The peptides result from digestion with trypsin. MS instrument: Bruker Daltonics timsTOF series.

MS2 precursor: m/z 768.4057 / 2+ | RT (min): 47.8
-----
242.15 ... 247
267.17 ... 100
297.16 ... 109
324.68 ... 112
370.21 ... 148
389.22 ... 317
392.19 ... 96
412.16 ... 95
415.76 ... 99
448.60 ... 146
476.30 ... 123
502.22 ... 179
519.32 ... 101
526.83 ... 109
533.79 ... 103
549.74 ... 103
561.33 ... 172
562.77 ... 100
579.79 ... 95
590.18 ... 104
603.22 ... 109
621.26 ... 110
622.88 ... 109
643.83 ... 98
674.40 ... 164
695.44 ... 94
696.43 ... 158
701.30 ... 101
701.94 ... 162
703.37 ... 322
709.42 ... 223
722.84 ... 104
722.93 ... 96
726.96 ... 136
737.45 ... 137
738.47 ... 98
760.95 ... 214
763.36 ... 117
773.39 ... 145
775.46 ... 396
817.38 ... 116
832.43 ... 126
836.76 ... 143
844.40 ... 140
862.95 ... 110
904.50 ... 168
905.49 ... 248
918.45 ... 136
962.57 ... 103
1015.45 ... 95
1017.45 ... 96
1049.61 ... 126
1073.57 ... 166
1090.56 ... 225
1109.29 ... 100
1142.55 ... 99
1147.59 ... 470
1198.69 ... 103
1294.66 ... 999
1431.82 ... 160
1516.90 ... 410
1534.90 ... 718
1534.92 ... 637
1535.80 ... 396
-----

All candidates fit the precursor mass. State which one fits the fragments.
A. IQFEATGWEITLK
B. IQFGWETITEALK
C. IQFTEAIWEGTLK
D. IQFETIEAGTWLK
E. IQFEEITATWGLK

(B)

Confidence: 0.99
Identified fragments: 242.15: b(2)+, 389.22: b(3)+, 561.33: y(5)+, 674.40: y(6)+, 775.46: y(7)+, 844.40: b(7)-H2O+, 904.50: y(8)+, 1073.57: y(9)-NH3+, 1090.56: y(9)+, 1147.59: y(10)+, 1294.66: y(11)+, 1535.80: precursor+